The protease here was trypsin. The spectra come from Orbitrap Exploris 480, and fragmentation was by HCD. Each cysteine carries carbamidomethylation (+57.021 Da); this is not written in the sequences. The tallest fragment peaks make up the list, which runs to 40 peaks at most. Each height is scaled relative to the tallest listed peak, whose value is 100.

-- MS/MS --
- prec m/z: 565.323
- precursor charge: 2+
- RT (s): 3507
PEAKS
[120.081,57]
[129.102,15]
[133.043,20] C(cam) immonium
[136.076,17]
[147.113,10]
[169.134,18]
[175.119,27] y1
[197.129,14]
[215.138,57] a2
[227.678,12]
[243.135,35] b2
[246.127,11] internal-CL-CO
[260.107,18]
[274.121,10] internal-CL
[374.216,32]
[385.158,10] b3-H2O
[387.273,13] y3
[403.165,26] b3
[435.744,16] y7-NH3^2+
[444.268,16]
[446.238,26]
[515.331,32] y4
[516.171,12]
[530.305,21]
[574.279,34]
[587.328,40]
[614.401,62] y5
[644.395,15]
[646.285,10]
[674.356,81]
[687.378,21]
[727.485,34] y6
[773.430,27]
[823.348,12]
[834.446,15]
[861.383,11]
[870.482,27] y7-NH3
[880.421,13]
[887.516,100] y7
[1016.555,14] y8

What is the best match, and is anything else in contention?
LECLVQLVR (0.99)
Probable second peptide in the scan: MGAVFMDAPVSGGVGAAR [z=3] - b3 260.107, y4 374.216, y6 530.305, y7 587.328, y8 674.356, y9 773.430, b8 823.348